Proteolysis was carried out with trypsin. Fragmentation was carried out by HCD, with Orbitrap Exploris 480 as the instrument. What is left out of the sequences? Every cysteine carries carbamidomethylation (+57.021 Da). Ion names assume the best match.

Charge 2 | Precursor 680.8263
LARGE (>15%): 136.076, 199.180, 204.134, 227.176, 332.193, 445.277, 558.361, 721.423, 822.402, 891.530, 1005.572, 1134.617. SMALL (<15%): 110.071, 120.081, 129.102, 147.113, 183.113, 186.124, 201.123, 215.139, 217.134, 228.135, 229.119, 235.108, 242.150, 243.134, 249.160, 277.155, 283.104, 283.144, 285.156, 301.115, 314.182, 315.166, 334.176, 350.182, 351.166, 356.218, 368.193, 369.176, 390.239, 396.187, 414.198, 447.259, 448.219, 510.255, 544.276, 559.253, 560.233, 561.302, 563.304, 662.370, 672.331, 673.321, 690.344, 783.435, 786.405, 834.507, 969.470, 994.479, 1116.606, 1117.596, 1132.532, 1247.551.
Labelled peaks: Y immonium = 136.08, y7 = 822.40, y1-H2O = 129.10, y8 = 969.47, F immonium = 120.08, b2 = 229.12, y1 = 147.11, y6 = 662.37, y5 = 563.30, a2 = 201.12, y10 = 1247.55, y9 = 1132.53
Match: IDYFCVSESLK
Chance of being right: 0.99
Also possible: n/a
Calculated monoisotopic mass: 1359.6381 Da
Precursor error: -0.0 ppm
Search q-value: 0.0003
Neutral mass: 1359.638 Da
Probably co-isolated: LIENGIYLIQGK (2+), giving y2 = 204.13, b2 = 227.18, y3 = 332.19, b3 = 356.22, y4 = 445.28, y5 = 558.36, y6 = 721.42, y7 = 834.51, y8 = 891.53, y9 = 1005.57, y10 = 1134.62